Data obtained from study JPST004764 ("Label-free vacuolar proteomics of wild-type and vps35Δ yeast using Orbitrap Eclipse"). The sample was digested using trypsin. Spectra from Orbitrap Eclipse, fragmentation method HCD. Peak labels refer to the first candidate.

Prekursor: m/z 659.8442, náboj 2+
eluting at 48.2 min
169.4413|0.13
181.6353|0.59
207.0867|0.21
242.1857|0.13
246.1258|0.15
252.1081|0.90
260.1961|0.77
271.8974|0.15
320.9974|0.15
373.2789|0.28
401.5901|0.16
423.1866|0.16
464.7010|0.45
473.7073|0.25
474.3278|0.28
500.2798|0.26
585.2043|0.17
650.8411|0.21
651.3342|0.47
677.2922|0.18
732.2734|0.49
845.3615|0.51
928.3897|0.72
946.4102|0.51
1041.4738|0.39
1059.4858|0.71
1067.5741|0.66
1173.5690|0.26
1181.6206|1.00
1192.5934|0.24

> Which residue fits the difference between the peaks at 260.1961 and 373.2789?
The observed gap, 113.0828, agrees with the residue mass of leucine or isoleucine (L/I), 113.0841.

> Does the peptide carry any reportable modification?
The answer is no.

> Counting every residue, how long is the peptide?
11 residues.

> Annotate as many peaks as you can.
260.1961 y2 +LK, 373.2789 y3 +L, 474.3278 y4 +T, 1067.5741 y9, 1181.6206 y10 +N, 252.1081 b2 +HN, 585.2043 b5 +DSM, 732.2734 b6 +F, 845.3615 b7 +L, 423.1866 b7(2+), 946.4102 b8 +T, 473.7073 b8(2+), 1059.4858 b9 +L, 242.1857 y2-18, 928.3897 b8-18, 464.7010 b8-18(2+), 1041.4738 b9-18, 650.8411 p-18(2+), 651.3342 p-17(2+)

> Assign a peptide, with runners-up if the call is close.
* HNDSMFLTLLK	0.99

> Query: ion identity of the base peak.
m/z 1181.6206 is assigned as y10, that is, the last 10 residues (NDSMFLTLLK), charge 1+.

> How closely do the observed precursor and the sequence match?
m/z (calc) = 659.8448; error = -1.0 ppm.